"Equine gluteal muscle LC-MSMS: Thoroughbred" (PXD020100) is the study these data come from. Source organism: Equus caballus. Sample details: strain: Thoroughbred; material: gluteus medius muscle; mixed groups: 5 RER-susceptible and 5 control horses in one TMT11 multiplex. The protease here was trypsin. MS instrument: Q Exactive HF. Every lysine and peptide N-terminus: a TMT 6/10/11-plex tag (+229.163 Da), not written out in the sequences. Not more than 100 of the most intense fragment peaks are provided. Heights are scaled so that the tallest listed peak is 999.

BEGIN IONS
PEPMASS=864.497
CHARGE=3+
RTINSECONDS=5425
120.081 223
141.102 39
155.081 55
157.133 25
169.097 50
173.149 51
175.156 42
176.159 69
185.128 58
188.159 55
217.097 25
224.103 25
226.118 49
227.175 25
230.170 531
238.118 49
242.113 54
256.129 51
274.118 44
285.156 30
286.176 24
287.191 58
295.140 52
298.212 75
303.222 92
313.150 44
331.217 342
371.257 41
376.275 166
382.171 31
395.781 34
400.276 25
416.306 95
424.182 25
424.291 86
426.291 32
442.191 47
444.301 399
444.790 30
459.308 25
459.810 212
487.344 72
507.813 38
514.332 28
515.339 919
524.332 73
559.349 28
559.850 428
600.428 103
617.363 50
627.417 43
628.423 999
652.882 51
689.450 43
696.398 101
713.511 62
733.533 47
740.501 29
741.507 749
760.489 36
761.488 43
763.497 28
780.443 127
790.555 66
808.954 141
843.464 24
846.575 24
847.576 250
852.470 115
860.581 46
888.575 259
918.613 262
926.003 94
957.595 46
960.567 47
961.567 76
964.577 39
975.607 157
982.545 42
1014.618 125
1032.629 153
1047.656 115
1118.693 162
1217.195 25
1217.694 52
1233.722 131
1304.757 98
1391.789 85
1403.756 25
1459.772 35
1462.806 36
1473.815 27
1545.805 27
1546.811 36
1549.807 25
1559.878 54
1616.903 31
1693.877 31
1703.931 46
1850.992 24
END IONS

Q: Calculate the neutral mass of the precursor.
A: 2590.469 Da. Working: subtract the proton mass 1.00728 from the m/z, then multiply by 3.

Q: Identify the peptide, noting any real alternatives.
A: TLALLFSGPASADAEAGGKK - 99%

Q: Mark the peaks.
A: 376.275 is y1, 733.533 is y2, 790.555 is y3, 395.781 is y3++, 847.576 is y4, 424.291 is y4++, 918.613 is y5, 459.810 is y5++, 1047.656 is y6, 524.332 is y6++, 1118.693 is y7, 559.850 is y7++, 1233.722 is y8, 617.363 is y8++, 1304.757 is y9, 652.882 is y9++, 1391.789 is y10, 696.398 is y10++, 1559.878 is y12, 780.443 is y12++, 1616.903 is y13, 808.954 is y13++, 1703.931 is y14, 852.470 is y14++, 1850.992 is y15, 926.003 is y15++, 982.545 is y16++, 331.217 is b1, 444.301 is b2, 515.339 is b3, 628.423 is b4, 741.507 is b5, 888.575 is b6, 975.607 is b7, 1032.629 is b8, 1473.815 is b13, 843.464 is y14-H2O++, 426.291 is b2-H2O, 957.595 is b7-H2O, 1014.618 is b8-H2O, 303.222 is a1, 416.306 is a2, 487.344 is a3, 600.428 is a4, 713.511 is a5, 860.581 is a6, 141.102 is int PA-CO, 155.081 is int GP, 157.133 is int LA-CO, 169.097 is int PA, 185.128 is int LA, 224.103 is int SGP-H2O, 226.118 is int GPA, 227.175 is int LL, 238.118 is int PAS-H2O, 242.113 is int SGP, 256.129 is int PAS, 298.212 is int LAL, 313.150 is int SGPA, 442.191 is int PASAD, 120.081 is imm F, 230.170 is whole tag

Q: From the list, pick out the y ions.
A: y1, y2, y3, y4, y5, y6, y7, y8, y9, y10, y12, y13, y14, y15 and y16.